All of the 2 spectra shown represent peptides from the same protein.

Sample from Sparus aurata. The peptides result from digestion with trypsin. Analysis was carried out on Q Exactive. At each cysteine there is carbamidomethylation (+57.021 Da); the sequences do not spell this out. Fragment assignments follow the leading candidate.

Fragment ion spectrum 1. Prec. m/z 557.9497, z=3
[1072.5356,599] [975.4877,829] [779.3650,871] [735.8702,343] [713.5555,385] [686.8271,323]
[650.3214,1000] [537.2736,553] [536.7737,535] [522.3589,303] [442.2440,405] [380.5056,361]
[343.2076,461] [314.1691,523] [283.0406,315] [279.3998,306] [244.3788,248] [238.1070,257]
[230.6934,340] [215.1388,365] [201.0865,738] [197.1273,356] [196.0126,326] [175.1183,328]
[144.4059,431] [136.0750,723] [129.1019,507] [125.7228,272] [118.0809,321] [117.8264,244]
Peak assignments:
650.32	y6
779.37	y7
975.49	y9
201.09	b2
136.08	imm Y
1072.54	y10
537.27	y10++ 13C
536.77	y10++
314.17	b3
343.21	y3
197.13	internal PV
175.12	y1
Peptide matches:
1) AEIASQPPVEGSYAPR (0.99)

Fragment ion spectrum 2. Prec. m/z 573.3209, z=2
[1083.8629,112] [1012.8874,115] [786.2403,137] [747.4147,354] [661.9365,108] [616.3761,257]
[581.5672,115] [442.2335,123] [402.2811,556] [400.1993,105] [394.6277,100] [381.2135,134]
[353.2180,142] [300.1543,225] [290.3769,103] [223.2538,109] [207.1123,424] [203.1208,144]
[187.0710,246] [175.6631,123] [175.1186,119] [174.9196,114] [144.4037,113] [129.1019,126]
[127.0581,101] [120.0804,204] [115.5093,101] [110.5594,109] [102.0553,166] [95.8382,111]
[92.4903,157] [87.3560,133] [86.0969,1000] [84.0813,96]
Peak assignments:
86.10	imm L/I
402.28	y3
747.41	y6
616.38	y5
187.07	b2
300.15	b3
102.06	a1
381.21	b4-H2O
129.10	y1-H2O
84.08	imm K-NH3
Peptide matches:
1) EGLVMVDVRK (0.99)

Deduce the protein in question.
Staphylococcal nuclease domain-containing protein (SND1, A0A671Z3A8).

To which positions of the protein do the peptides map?
AEIASQPPVEGSYAPR (717-732), EGLVMVDVRK (859-868).

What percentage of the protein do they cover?
26 of 911 amino acid residues (3%).